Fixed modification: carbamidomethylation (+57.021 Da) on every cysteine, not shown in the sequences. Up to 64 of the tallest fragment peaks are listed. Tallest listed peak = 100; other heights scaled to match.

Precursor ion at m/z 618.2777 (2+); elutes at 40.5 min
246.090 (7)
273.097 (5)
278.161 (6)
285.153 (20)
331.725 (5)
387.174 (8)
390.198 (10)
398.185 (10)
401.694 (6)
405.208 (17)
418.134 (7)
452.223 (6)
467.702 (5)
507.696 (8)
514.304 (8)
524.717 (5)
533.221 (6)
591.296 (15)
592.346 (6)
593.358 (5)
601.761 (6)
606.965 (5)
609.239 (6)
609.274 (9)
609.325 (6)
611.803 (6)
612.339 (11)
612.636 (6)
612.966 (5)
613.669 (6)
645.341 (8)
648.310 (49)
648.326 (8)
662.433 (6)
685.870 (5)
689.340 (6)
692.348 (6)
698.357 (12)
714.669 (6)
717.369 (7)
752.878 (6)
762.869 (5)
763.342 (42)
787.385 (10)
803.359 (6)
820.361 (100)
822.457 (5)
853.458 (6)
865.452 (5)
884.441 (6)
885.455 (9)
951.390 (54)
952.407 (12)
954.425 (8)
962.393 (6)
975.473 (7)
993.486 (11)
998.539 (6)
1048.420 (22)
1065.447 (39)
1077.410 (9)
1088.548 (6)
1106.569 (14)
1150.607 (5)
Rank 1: GINMGDGWETR (very high, 99%)
Elemental formula: C51H78N16O18S; Theoretical neutral mass: 1234.5401 Da; Bonds covered: 7 of 10; Stretches of unproven order: G1-I2, E9-R11
Fragment ions:
246.090  internal NM
285.153  b3
398.185  b4-18
405.208  y3
524.717  y9-17^2
533.221  y9^2
591.296  y4
609.274  precursor-18^2
648.310  y5
763.342  y6
820.361  y7
951.390  y8
1048.420  y9-17
1065.447  y9

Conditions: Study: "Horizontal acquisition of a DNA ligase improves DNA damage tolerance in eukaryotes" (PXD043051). In terms of species, the sample is from Adineta vaga. Sample conditions: material: whole animal soluble protein extract. The proteins had been digested by trypsin. Measured on timsTOF Pro.